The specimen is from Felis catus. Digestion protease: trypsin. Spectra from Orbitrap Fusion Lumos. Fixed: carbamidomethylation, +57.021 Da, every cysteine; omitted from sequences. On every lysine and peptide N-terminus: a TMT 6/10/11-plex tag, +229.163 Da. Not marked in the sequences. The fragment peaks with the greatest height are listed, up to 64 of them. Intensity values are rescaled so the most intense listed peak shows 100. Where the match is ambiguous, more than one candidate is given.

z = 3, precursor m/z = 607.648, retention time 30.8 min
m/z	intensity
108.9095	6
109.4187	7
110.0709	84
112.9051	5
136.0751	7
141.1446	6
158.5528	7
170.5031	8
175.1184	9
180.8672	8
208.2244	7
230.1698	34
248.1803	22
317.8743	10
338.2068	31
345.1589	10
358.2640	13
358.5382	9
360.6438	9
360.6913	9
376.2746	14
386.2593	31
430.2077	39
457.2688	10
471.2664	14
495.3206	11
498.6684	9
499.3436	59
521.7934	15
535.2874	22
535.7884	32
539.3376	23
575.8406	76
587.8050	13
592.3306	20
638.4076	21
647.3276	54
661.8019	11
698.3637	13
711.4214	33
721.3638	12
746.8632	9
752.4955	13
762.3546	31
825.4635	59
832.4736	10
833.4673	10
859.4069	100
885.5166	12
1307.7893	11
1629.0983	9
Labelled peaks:
mz,ion
175.1184,y1 +R
647.3276,y6
762.3546,y7 +N[Deamidated]
859.4069,y8 +P
430.2077,y8 2+
661.8019,y12 2+
386.2593,b2 +GV
499.3436,b3 +I
711.4214,b5 +PD
825.4635,b6 +N
587.8050,b9 2+ +HPN[Deamidated]
358.2640,a2
110.0709,immonium H
230.1698,whole tag
Interpretation: GVIPDNHPN[Deamidated]CVAAAR (very strong, 99%)
PTMs: deamidation on N9
Molecular formula: C74[13C]4H126N23[15N]O24S
Calculated monoisotopic mass: 1819.9202 Da
Intensity explained: 52%
Backbone bonds with an ion: 8 of 14
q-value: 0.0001
Species: Felis catus